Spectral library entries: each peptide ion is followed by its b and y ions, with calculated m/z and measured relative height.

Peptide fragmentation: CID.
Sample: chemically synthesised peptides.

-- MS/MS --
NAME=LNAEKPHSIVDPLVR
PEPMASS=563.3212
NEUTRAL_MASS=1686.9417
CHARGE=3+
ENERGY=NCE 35
228.134  14 "b(2)", 242.666  1 "y(4)^2", 299.171  5 "b(3)", 300.179  1 "y(5)^2"
387.271  1 "y(3)", 395.714  3 "b(7)^2", 428.214  5 "b(4)", 439.230  9 "b(8)^2"
449.771  5 "y(8)^2", 484.324  58 "y(4)", 495.772  15 "b(9)^2", 518.301  4 "y(9)^2"
545.306  30 "b(10)^2", 556.309  1 "b(5)", 566.827  3 "y(10)^2", 599.351  18 "y(5)"
602.820  45 "b(11)^2", 630.875  7 "y(11)^2", 651.346  1 "b(12)^2", 695.396  20 "y(12)^2"
698.420  28 "y(6)", 730.915  100 "y(13)^2", 757.422  3 "b(14)^2", 787.936  27 "y(14)^2"
790.421  5 "b(7)", 811.504  8 "y(7)", 877.453  1 "b(8)", 898.536  8 "y(8)"
1132.647  3 "y(10)"

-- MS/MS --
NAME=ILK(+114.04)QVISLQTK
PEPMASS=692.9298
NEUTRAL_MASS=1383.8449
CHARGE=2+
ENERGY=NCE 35
227.175  1 "b(2)", 248.160  4 "y(2)", 376.219  7 "y(3)", 458.777  1 "y(8)^2"
469.313  32 "b(3)", 489.303  9 "y(4)", 569.353  1 "b(9)^2", 576.335  48 "y(5)"
579.846  100 "y(9)^2", 597.372  7 "b(4)", 636.388  28 "y(10)^2", 696.440  1 "b(5)"
788.488  21 "y(7)", 809.524  29 "b(6)", 896.556  5 "b(7)", 916.546  43 "y(8)"
1009.640  8 "b(8)", 1137.699  7 "b(9)", 1158.684  9 "y(9)", 1238.747  3 "b(10)"

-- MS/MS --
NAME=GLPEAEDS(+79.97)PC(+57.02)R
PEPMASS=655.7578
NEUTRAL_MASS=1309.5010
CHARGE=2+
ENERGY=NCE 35
432.202  3 "y(3)", 457.657  2 "y(7)^2", 468.245  3 "b(5)", 522.179  11 "y(8)^2"
570.705  100 "y(9)^2", 597.288  8 "b(6)", 599.201  4 "y(4)", 627.247  2 "y(10)^2"
712.315  2 "b(7)", 714.228  2 "y(5)", 843.270  3 "y(6)", 914.307  3 "y(7)"
1136.397  1 "b(10)", 1140.403  3 "y(9)"

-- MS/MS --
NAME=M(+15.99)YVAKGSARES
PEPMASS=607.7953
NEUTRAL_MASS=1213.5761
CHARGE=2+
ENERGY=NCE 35
311.106  39 "b(2)", 403.212  11 "y(8)^2", 410.174  83 "b(3)", 452.746  33 "y(9)^2"
462.231  11 "y(4)", 481.212  17 "b(4)", 490.753  6 "b(9)^2", 534.278  22 "y(10)^2"
549.263  17 "y(5)", 555.274  39 "b(10)^2", 734.379  44 "y(7)", 805.416  100 "y(8)"
904.485  28 "y(9)", 980.498  6 "b(9)"

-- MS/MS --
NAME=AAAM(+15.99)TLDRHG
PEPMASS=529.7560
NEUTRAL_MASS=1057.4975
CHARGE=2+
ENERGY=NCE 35
213.098  11 "y(2)", 214.119  9 "b(3)", 361.154  12 "b(4)", 369.199  59 "y(3)"
423.200  27 "y(7)^2", 423.711  6 "b(8)^2", 458.719  100 "y(8)^2", 462.202  17 "b(5)"
484.226  54 "y(4)", 492.240  64 "b(9)^2", 494.237  30 "y(9)^2", 575.286  5 "b(6)"
597.310  25 "y(5)", 690.313  20 "b(7)", 698.358  53 "y(6)", 845.393  11 "y(7)"
846.414  27 "b(8)", 916.431  9 "y(8)"

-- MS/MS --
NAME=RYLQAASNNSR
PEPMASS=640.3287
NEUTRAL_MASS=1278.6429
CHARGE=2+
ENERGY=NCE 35
262.151  4 "y(2)", 320.172  4 "b(2)", 376.194  2 "y(3)", 395.714  2 "b(7)^2"
433.256  6 "b(3)", 490.237  2 "y(4)", 509.757  6 "b(9)^2", 553.273  4 "b(10)^2"
561.314  21 "b(4)", 562.278  6 "y(10)^2", 577.269  6 "y(5)", 632.352  100 "b(5)"
648.306  8 "y(6)", 703.389  21 "b(6)", 719.343  12 "y(7)", 790.421  8 "b(7)"
847.402  8 "y(8)", 904.464  15 "b(8)", 960.486  19 "y(9)", 1018.506  12 "b(9)"
1105.538  15 "b(10)", 1123.549  31 "y(10)"

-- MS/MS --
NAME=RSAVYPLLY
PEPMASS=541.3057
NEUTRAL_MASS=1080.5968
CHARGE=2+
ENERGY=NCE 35
182.081  13 "y(1)", 295.165  11 "y(2)", 337.685  3 "b(6)^2", 394.227  12 "b(7)^2"
408.249  1 "y(3)", 414.246  5 "b(4)", 450.769  100 "b(8)^2", 505.302  18 "y(4)"
577.309  20 "b(5)", 668.365  4 "y(5)", 787.446  32 "b(7)", 838.471  2 "y(7)"
900.530  35 "b(8)"

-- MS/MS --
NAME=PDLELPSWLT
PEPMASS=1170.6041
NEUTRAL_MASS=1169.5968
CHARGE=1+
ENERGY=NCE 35
419.229  1 "y(3)", 455.214  4 "b(4)", 568.298  16 "b(5)", 603.314  62 "y(5)"
665.350  3 "b(6)", 716.398  15 "y(6)", 752.383  5 "b(7)", 845.440  2 "y(7)"
938.462  52 "b(8)", 958.524  2 "y(8)", 1051.546  100 "b(9)"

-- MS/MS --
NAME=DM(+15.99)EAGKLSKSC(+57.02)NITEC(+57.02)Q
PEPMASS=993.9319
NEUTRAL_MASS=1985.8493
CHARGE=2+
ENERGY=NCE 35
307.107  9 "y(2)", 392.112  6 "b(3)", 436.150  3 "y(3)", 463.149  9 "b(4)"
520.171  14 "b(5)", 537.197  14 "y(4)", 648.266  9 "b(6)", 650.281  3 "y(5)"
670.303  3 "y(11)^2", 725.837  6 "b(13)^2", 734.350  3 "y(12)^2", 761.350  20 "b(7)"
762.861  11 "y(13)^2", 764.324  6 "y(6)", 776.361  3 "b(14)^2", 798.379  20 "y(14)^2"
840.882  23 "b(15)^2", 848.382  20 "b(8)", 862.901  9 "y(15)^2", 920.897  20 "b(16)^2"
924.355  6 "y(7)", 936.418  100 "y(16)^2", 976.477  66 "b(9)", 1011.387  6 "y(8)"
1063.509  6 "b(10)", 1139.482  11 "y(9)", 1223.539  6 "b(11)", 1226.514  26 "y(10)"
1337.582  9 "b(12)", 1339.598  20 "y(11)", 1450.667  34 "b(13)", 1467.693  3 "y(12)"
1524.714  9 "y(13)", 1551.714  9 "b(14)", 1680.757  9 "b(15)"

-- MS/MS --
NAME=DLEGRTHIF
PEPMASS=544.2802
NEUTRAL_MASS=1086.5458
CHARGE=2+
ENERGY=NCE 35
166.086  6 "y(1)", 229.118  6 "b(2)", 279.170  10 "y(2)", 358.161  2 "b(3)"
365.703  4 "y(6)^2", 405.199  65 "b(7)^2", 415.182  2 "b(4)", 416.229  2 "y(3)"
430.225  11 "y(7)^2", 461.741  100 "b(8)^2", 486.767  28 "y(8)^2", 517.277  5 "y(4)"
571.283  5 "b(5)", 672.331  2 "b(6)", 673.378  2 "y(5)", 730.399  11 "y(6)"
809.390  43 "b(7)", 859.442  13 "y(7)", 922.474  7 "b(8)"